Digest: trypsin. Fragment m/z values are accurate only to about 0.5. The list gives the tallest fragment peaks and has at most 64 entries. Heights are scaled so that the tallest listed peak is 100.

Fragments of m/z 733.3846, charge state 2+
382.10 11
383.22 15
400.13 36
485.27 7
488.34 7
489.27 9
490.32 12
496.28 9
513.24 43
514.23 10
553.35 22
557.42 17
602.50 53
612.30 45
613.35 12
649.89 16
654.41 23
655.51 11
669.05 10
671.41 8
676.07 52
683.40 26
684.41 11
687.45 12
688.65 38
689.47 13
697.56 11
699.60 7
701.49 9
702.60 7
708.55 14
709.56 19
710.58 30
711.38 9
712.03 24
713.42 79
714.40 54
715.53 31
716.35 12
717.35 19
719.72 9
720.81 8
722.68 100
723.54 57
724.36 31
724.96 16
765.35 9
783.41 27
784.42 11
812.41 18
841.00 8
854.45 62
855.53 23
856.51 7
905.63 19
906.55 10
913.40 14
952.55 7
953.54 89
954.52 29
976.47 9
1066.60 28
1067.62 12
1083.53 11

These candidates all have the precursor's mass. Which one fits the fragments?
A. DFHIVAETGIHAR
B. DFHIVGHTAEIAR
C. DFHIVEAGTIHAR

Answer: A

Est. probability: 99%
What each peak is: b_3-H2O (382.10), y_3 (383.22), b_3 (400.13), a_4 (485.27), y_4 (496.28), b_4 (513.24), b_4 isotope (514.23), y_5 (553.35), y_11++ (602.50), b_5 (612.30), b_5 isotope (613.35), y_6 (654.41), y_6 isotope (655.51), y_12++ (676.07), b_6 (683.40), b_6 isotope (684.41), y_7 (783.41), y_7 isotope (784.42), b_7 (812.41), y_8 (854.45), y_8 isotope (855.53), b_8 (913.40), b_9-H2O (952.55), y_9 (953.54), y_9 isotope (954.52), y_10 (1066.60), y_10 isotope (1067.62), b_10 (1083.53)